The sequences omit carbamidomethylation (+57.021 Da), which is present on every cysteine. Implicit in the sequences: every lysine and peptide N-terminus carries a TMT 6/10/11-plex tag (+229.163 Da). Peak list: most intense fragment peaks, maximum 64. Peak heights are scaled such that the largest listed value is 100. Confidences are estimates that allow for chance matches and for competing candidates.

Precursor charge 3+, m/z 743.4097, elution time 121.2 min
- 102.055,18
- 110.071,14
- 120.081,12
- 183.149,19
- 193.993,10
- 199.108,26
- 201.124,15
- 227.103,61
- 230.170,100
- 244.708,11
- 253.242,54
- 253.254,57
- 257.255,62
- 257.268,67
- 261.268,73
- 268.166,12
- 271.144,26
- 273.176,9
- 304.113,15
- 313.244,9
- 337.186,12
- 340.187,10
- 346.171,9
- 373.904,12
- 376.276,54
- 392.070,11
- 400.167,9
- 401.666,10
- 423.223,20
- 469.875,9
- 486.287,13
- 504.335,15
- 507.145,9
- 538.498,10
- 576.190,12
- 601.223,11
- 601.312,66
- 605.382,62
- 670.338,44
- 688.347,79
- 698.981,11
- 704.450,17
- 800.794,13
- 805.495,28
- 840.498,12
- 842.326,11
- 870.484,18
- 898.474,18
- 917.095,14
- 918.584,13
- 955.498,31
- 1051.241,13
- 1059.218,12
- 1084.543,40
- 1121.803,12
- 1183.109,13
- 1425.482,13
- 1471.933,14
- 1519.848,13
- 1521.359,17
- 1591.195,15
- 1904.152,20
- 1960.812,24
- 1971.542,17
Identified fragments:
| m/z | ion |
|---|---|
| 102.06 | Imm-E |
| 230.17 | tag ion |
| 268.17 | internal PLG |
| 340.19 | internal PEL |
| 376.28 | y1 |
| 486.29 | b3 |
| 504.34 | y2 |
| 601.31 | b4 |
| 605.38 | y3 |
| 670.34 | b5-H2O |
| 688.35 | b5 |
| 704.45 | y4 |
| 805.50 | y5 |
| 870.48 | a7 |
| 898.47 | b7 |
| 918.58 | y6 |
| 955.50 | b8 |
| 1084.54 | b9 |
Proposed peptides:
1) ANADSPLGEPELTVTQK | 0.99
Formula: C91[13C]8H164N22[15N]2O33 | Monoisotopic mass: 2227.2102 Da | Precursor error: -1.3 ppm

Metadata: Derived from Mytilus galloprovincialis. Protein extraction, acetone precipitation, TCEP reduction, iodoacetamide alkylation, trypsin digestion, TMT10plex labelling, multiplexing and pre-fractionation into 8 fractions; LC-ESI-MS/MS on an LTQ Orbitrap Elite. Recorded for this sample: material: oocytes; multiplexed conditions: seawater control, DMSO 1.5 M, ethylene glycol 1.5 M, each cryoprotectant with flash freezing or monitored slow freezing; fraction: 3. The protease used was trypsin. Instrument used: LTQ Orbitrap Elite.